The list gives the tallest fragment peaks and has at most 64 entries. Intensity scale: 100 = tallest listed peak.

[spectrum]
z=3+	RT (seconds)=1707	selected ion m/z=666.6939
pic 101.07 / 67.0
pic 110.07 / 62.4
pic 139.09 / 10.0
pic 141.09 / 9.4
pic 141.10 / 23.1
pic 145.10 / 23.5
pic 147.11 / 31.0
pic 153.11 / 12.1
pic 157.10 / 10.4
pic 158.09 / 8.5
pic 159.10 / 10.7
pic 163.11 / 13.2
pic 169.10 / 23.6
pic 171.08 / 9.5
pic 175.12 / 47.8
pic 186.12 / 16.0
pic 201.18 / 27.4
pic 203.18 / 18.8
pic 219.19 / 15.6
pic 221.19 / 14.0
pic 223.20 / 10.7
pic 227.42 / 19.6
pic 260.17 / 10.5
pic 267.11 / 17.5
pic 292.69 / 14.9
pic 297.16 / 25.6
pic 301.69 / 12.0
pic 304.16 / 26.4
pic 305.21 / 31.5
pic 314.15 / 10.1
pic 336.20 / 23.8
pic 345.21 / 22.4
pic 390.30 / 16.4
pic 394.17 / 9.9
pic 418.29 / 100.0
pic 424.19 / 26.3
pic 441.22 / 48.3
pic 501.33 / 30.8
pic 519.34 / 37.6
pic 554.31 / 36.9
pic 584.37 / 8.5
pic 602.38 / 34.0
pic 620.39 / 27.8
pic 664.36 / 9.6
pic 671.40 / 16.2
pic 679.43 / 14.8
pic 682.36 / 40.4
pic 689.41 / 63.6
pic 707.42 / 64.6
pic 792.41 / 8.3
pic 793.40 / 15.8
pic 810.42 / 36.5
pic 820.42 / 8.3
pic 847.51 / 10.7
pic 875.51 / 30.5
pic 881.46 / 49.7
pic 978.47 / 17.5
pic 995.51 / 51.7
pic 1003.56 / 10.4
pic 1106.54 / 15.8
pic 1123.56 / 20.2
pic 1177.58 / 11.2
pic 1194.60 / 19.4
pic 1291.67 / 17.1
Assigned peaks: b1+ (418.29) | Q immonium (101.07) | b4+ (707.42) | b4-H2O+ (689.41) | H immonium (110.07) | y8+ (995.51) | y7+ (881.46) | y3+ (441.22) | y1+ (175.12) | y5+ (682.36) | b2+ (519.34) | y4+ (554.31) | y6+ (810.42) | b3-H2O+ (602.38) | b2-H2O+ (501.33) | b6+ (875.51) | b3+ (620.39) | y2+ (304.16) | y3-NH3+ (424.19) | int(PAQ) (297.16) | int(PA) (169.10) | y9+ (1123.56) | y10+ (1194.60) | int(HE) (267.11) | y8-NH3+ (978.47) | a1+ (390.30) | y6-NH3+ (793.40) | y9-NH3+ (1106.54) | a4+ (679.43) | y10-NH3+ (1177.58) | a6+ (847.51) | int(AQN) (314.15) | y5-H2O+ (664.36) | y1-NH3+ (158.09) | y6-H2O+ (792.41)
Likeliest peptide: (+304.21)-LTTSPAQNAQQLHER (99%)
Elemental formula: C77[13C]7H140N27[15N]O28; Calculated mass: 1997.0597 Da; Observed mass: 1997.060 Da; Order taken from the database: none

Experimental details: Sample organism: Capra hircus. Conditions of this sample: strain: Anhui white goat; material: ovary; itraq mix: prepubertal and pubertal ovaries. The enzyme used for digestion was trypsin. Instrument = Q Exactive HF.